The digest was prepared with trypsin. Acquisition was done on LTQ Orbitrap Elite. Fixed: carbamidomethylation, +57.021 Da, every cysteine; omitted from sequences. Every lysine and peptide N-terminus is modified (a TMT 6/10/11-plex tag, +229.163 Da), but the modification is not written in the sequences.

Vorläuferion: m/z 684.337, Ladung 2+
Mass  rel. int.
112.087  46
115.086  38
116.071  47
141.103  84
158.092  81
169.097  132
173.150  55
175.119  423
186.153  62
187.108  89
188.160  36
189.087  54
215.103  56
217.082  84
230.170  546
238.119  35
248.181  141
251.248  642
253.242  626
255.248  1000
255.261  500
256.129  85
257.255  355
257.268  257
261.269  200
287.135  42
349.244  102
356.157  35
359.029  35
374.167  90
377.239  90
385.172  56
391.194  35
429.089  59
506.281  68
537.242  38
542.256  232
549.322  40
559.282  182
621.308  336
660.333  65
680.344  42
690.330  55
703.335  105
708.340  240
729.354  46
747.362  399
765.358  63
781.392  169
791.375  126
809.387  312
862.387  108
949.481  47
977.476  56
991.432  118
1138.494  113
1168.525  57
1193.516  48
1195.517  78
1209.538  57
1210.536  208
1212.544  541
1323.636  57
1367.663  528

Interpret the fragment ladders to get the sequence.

Precursor at m/z 684.337 and 2+, hence neutral mass 1366.659 Da.

Reading the y ions from the C-terminus, with water plus a proton (19.018) as the start:
y1 175.119: +156.101 = R
y3 391.194: +216.075 = tentatively D + T, or E + S, order unknown
y5 559.282: +168.088 = tentatively A + P, order unknown
y6 660.333: +101.051 = T
y7 747.362: +87.029 = S
y8 862.387: +115.025 = D
y9 991.432: +129.045 = E
Gap between the last y ion and the whole peptide (MH+): 376.23 = F with the terminal +229.16

b series from the N-terminal end, starting value H+ (1.007):
b1 377.239: +376.232 = F with the terminal +229.16
b2 506.281: +129.042 = E
b3 621.308: +115.027 = D
b4 708.340: +87.032 = S
b5 809.387: +101.047 = T
b7 977.476: +168.089 = tentatively A + P, order unknown
Spacing between the final b ion and MH+ minus water: 372.18 = residues left unassigned

Together the steps give FEDST<168.089><216.075>R, with each open stretch written as its mass.

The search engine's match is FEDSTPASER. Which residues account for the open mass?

168.089: PA, 168.090 by calculation
216.075: SE, 216.075 by calculation
Calculated mass 1366.657 Da; observed 1366.659 Da.

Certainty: confident
Assigned peaks: 112.087 (immonium R-NH3); 158.092 (y1-NH3); 175.119 (y1); 230.170 (intact tag); 238.119 (internal PAS-H2O); 256.129 (internal PAS); 287.135 (y2-NH3); 349.244 (a1); 374.167 (y3-NH3); 377.239 (b1); 385.172 (internal PASE); 391.194 (y3); 506.281 (b2); 542.256 (y5-NH3); 559.282 (y5); 621.308 (b3); 660.333 (y6); 680.344 (a4); 690.330 (b4-H2O); 708.340 (b4); 729.354 (y7-H2O); 747.362 (y7); 781.392 (a5); 791.375 (b5-H2O); 809.387 (b5); 862.387 (y8); 949.481 (a7); 977.476 (b7); 991.432 (y9); 1367.663 (prec)